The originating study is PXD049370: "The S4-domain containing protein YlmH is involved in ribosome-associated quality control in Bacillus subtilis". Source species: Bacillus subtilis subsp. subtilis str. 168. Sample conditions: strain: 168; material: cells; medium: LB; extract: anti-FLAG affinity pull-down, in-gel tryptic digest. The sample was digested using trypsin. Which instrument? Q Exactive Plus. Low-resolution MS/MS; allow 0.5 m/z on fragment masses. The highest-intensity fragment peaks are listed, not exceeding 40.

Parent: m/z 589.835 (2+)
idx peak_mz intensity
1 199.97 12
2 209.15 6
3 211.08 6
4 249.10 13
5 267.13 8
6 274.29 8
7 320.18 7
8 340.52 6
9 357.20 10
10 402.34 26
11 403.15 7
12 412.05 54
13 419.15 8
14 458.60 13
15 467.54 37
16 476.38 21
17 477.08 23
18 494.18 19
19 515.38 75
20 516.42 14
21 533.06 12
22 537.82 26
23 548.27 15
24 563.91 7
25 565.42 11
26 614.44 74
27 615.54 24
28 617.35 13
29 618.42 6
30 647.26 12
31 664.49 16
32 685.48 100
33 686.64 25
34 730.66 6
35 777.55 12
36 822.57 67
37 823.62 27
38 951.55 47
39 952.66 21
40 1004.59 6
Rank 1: NIEHAVIQVR, probability 99%
Chemical formula: C51H87N17O15
Calculated mass: 1177.6568 Da
Cleavages seen: 9 of 9
Taxon: Bacillus subtilis
Residues the ladder does not order: none
Ions assigned:
211.08 → b2-NH3
274.29 → y2
357.20 → b3
402.34 → y3
403.15 → y3 iso1
412.05 → y7++
467.54 → y8-H2O++
476.38 → y8++ or b4-H2O
494.18 → b4
515.38 → y4
516.42 → y4 iso1
533.06 → y9++
548.27 → b5-NH3
565.42 → b5
614.44 → y5
615.54 → y5 iso1
647.26 → b6-NH3
664.49 → b6
685.48 → y6
686.64 → y6 iso1
777.55 → b7
822.57 → y7
823.62 → y7 iso1
951.55 → y8
952.66 → y8 iso1
1004.59 → b9